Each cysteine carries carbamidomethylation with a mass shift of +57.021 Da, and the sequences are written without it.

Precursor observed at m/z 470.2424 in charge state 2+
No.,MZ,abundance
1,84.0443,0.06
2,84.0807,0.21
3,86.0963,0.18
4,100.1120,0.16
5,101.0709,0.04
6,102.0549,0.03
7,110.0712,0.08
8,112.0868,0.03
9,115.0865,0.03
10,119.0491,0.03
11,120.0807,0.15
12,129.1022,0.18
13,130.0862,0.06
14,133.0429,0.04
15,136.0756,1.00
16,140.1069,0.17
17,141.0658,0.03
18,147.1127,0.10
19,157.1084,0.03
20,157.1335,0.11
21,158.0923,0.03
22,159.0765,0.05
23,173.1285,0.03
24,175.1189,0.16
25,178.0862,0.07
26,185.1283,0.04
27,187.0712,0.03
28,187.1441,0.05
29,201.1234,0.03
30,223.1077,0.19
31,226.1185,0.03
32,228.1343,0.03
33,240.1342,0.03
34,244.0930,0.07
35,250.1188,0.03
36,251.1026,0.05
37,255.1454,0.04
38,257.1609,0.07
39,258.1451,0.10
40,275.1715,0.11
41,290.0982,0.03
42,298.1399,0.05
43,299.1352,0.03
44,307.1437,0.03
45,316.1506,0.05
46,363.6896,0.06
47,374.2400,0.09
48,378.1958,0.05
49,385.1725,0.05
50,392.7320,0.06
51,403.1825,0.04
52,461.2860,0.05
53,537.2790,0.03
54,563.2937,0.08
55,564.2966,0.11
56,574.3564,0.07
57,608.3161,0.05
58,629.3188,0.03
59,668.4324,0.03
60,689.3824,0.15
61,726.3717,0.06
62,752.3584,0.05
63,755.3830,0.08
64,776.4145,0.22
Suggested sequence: YSDSLVQK
Conf.: very strong, 99%
Competing matches: -
PTMs: none
Chemical formula: C41H66N10O15
Backbone bonds with an ion: 6 of 7
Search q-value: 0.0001
Protein match: DNA mismatch repair protein Msh6 (MSH6, P52701)
Protein positions: 469-476
Stretches of unproven order: S4-L5
Annotation: 84.0443 -> imm Q-NH3, 84.0807 -> imm K-NH3, 86.0963 -> imm L/I, 101.0709 -> imm Q, 129.1022 -> y1-H2O, 130.0862 -> y1-NH3, 136.0756 -> imm Y, 147.1127 -> y1, 173.1285 -> SL-CO internal, 201.1234 -> SL internal, 223.1077 -> a2, 228.1343 -> VQ internal, 251.1026 -> b2, 257.1609 -> y2-H2O, 258.1451 -> y2-NH3, 275.1715 -> y2, 290.0982 -> SDS internal, 298.1399 -> DSL-H2O internal, 316.1506 -> DSL internal, 374.2400 -> y3, 403.1825 -> SDSL internal, 574.3564 -> y5, 689.3824 -> y6, 776.4145 -> y7

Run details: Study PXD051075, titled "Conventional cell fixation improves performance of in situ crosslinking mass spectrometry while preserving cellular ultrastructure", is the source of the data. Species listed for the study: Escherichia coli and Homo sapiens. Conditions of this sample: strain: A549; material: cells; treatment: 4% formaldehyde fixation; dose: 1 mM labeling reagent; time: 30 min labeling; medium: Ham's F-12K with 10% FBS. The sample was digested using trypsin. How were the spectra acquired? On Orbitrap Eclipse, using HCD.